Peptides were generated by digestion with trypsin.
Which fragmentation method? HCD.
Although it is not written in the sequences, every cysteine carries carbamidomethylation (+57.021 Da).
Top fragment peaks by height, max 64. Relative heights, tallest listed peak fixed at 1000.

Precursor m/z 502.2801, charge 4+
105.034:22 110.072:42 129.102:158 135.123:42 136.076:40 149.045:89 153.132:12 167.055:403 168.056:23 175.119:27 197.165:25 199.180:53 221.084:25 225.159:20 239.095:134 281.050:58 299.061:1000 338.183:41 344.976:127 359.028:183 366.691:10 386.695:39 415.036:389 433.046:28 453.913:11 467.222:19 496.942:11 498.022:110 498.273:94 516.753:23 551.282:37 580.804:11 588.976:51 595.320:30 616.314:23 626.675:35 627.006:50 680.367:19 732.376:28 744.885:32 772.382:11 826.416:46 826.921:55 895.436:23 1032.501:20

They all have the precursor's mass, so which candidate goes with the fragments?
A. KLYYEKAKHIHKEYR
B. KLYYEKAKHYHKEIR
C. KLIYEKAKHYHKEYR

C, KLIYEKAKHYHKEYR.

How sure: 99%
Peaks accounted for:
498.022,prec-NH3 4+
498.273,prec-NH3 4+ M+1
826.921,y12 2+ M+1
588.976,y13 3+
627.006,y14 3+ M+1
826.416,y12 2+
110.072,imm H
338.183,y2
136.076,imm Y
551.282,y12 3+
626.675,y14 3+
744.885,y11 2+
595.320,y4
732.376,y5
175.119,y1
616.314,y9 2+
516.753,y7 2+
895.436,y6
225.159,b2-NH3
1032.501,y7
467.222,y3
680.367,y10 2+
580.804,y8 2+
453.913,y10 3+
366.691,y5 2+